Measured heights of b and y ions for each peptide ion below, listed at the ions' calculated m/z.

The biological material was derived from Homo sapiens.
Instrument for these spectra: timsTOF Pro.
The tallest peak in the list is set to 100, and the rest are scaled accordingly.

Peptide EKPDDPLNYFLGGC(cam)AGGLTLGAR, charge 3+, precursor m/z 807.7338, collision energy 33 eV
303.178	79	y3
416.262	55	y4
455.219	68	b8(2+)
488.256	77	y10(2+)
517.309	14	y5
545.277	57	y12(2+)
585.251	41	b5
610.285	64	b10(2+)
630.393	50	y6
666.827	79	b11(2+)
675.353	45	y14(2+)
682.304	56	b6
687.415	58	y7
695.338	97	b12(2+)
744.436	46	y8
795.388	55	b7
815.473	56	y9
839.383	64	b15(2+)
896.404	100	b17(2+)
909.431	58	b8
952.946	56	b18(2+)
975.504	35	y10
976.488	8	y19(2+)
1072.495	28	b9
1089.547	63	y12
1202.631	36	y13
1219.563	25	b10
1332.647	54	b11
1446.690	29	b13

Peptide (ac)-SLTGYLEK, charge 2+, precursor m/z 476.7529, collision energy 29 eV
243.134	19	b2
276.155	45	y2
344.182	14	b3
389.239	30	y3
401.203	16	b4
564.266	12	b5
609.324	20	y5
710.372	100	y6
823.456	31	y7

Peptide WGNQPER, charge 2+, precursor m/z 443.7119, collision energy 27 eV
304.162	12	y2
401.214	30	y3
529.273	21	y4
643.316	19	y5
700.337	100	y6
712.305	16	b6

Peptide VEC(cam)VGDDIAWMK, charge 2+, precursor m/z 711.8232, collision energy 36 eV
389.149	49	b3
464.233	43	y3
488.217	62	b4
535.270	37	y4
648.354	43	y5
660.266	38	b6
763.381	70	y6
878.408	54	y7
888.377	37	b8
935.429	100	y8
959.414	32	b9
1034.498	71	y9
1194.528	21	y10

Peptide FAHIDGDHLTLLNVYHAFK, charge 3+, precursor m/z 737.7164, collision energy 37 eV
294.181	26	y2
356.172	100	b3
365.218	69	y3
447.199	56	b8(2+)
469.256	33	b4
502.277	46	y4
503.741	56	b9(2+)
552.814	24	y9(2+)
554.265	64	b10(2+)
584.283	21	b5
603.338	39	y10(2+)
610.807	42	b11(2+)
659.880	21	y11(2+)
665.341	59	y5
667.349	18	b12(2+)
724.370	18	b13(2+)
756.331	45	b7
764.409	33	y6
773.904	35	b14(2+)
814.433	47	y14(2+)
855.436	25	b15(2+)
871.947	19	y15(2+)
878.452	55	y7
893.390	31	b8
928.489	54	y16(2+)
991.536	42	y8
997.018	31	y17(2+)
1006.474	14	b9
1032.537	31	y18(2+)
1104.620	14	y9
1205.668	8	y10
1220.606	15	b11
1318.752	3	y11

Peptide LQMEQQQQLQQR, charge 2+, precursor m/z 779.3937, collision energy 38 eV
242.150	34	b2
303.178	32	y2
373.190	64	b3
431.236	93	y3
502.233	28	b4
544.320	32	y4
630.292	27	b5
672.379	100	y5
758.350	30	b6
800.437	61	y6
886.409	33	b7
928.496	46	y7
1014.467	38	b8
1056.554	73	y8
1127.551	12	b9
1185.597	25	y9
1255.610	17	b10
1316.638	38	y10

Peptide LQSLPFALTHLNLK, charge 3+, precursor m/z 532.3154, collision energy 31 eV
442.266	36	b4
487.324	65	y4
539.319	14	b5
577.340	68	y10(2+)
624.383	64	y5
668.375	82	b12(2+)
725.430	48	y6
838.515	98	y7
909.552	100	y8
1056.620	30	y9
1153.673	32	y10

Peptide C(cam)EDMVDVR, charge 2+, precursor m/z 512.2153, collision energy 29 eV
389.214	27	y3
619.323	71	y5
635.216	100	b5
734.350	78	y6
863.393	89	y7

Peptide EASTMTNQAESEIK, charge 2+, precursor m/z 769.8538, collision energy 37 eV
260.197	62	y2
389.239	77	y3
476.271	52	y4
605.314	44	y5
621.255	44	b6
676.351	83	y6
804.410	20	y7
918.453	44	y8
934.393	44	b9
1019.500	100	y9
1063.436	32	b10
1150.541	37	y10
1251.589	61	y11
1338.621	39	y12

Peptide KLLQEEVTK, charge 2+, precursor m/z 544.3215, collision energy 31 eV
355.270	35	b3
476.271	58	y4
483.329	100	b4
605.314	35	y5
612.372	50	b5
733.373	68	y6
741.414	30	b6
840.483	28	b7
846.457	47	y7
941.530	22	b8
959.541	35	y8

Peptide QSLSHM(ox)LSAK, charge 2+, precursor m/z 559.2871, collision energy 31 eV
553.273	63	b5
565.301	95	y5
702.360	65	y6
789.392	81	y7
900.424	45	b8
902.476	100	y8
989.508	48	y9

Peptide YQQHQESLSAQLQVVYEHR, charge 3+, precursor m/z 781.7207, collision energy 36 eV
441.220	53	y3
451.194	63	b7(2+)
522.285	46	y8(2+)
586.315	73	y9(2+)
604.284	47	y4
650.799	67	b11(2+)
703.352	17	y5
707.341	57	b12(2+)
802.421	100	y6
814.348	36	b6
901.380	31	b7
930.479	45	y7
1014.464	29	b8
1043.563	22	y8
1101.496	25	b9
1171.622	14	y9
1242.659	48	y10
1329.691	37	y11

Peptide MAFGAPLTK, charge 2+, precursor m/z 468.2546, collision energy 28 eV
248.160	25	y2
350.153	27	b3
361.245	20	y3
458.297	94	y4
478.212	28	b5
529.334	22	y5
575.265	15	b6
586.356	100	y6
733.424	92	y7
804.461	86	y8